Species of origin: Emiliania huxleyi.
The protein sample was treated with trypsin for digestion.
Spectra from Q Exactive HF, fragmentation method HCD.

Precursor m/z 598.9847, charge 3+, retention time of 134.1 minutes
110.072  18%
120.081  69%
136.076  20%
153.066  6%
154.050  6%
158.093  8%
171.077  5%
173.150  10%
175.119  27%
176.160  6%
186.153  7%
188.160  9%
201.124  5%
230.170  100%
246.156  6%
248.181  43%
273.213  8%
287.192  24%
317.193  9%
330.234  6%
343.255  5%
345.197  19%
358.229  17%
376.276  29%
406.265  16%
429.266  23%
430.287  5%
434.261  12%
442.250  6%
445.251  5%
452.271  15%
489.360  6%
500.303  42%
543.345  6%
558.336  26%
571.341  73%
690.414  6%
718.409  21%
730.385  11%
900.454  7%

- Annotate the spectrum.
  175.119	y1 +R
246.156	y2 +A
317.193	y3 +A
445.251	y4 +Q
558.336	y5 +L
730.385	y7 +GD
358.229	b1 +(+229.16)-Q
429.266	b2 +A
500.303	b3 +A
571.341	b4 +A
718.409	b5 +F
158.093	y1-NH3
900.454	y9-CH4SO
330.234	a1
543.345	a4
690.414	a5
201.124	internal LS
120.081	immonium F
230.170	tag ion

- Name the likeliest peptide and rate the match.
    (+229.16)-QAAAFLSM(+15.99)GDLQAAR - 99%

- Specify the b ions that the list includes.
  b1, b2, b3, b4 and b5.

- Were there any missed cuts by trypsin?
  No.